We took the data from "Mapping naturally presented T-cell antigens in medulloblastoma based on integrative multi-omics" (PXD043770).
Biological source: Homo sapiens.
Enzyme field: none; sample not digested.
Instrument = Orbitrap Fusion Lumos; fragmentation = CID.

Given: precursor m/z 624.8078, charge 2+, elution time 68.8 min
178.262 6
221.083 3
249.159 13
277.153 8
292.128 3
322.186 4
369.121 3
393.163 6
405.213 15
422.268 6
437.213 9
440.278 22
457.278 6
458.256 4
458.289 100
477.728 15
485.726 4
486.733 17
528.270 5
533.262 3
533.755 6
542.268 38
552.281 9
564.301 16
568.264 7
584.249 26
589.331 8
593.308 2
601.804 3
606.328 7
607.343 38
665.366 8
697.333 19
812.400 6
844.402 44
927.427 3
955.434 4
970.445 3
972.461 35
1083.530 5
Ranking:
#1 IYQFIM[Oxidation]DRF (0.99)
Molecular formula: C59H85N13O15S
Calculated monoisotopic mass: 1247.6009 Da
Cleavages seen: 8 of 8
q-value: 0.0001
Order taken from the database: none
Peak assignments:
178.262 6 unknown
221.083 3 unknown
249.159 13 a2
277.153 8 b2
292.128 3 internal YQ
322.186 4 y2
369.121 3 unknown
393.163 6 unknown
405.213 15 b3
422.268 6 unknown
437.213 9 y3
440.278 22 unknown
457.278 6 unknown
458.256 4 unknown
458.289 100 unknown
477.728 15 y7-H2O²⁺
485.726 4 unknown
486.733 17 y7²⁺
528.270 5 unknown
533.262 3 b8-H2O²⁺
533.755 6 b8-NH3²⁺
542.268 38 b8²⁺
552.281 9 b4
564.301 16 unknown
568.264 7 y8²⁺
584.249 26 y4
589.331 8 unknown
593.308 2 unknown
601.804 3 unknown
606.328 7 unknown
607.343 38 unknown
665.366 8 b5
697.333 19 y5
812.400 6 b6
844.402 44 y6
927.427 3 b7
955.434 4 y7-NH3
970.445 3 unknown
972.461 35 y7
1083.530 5 b8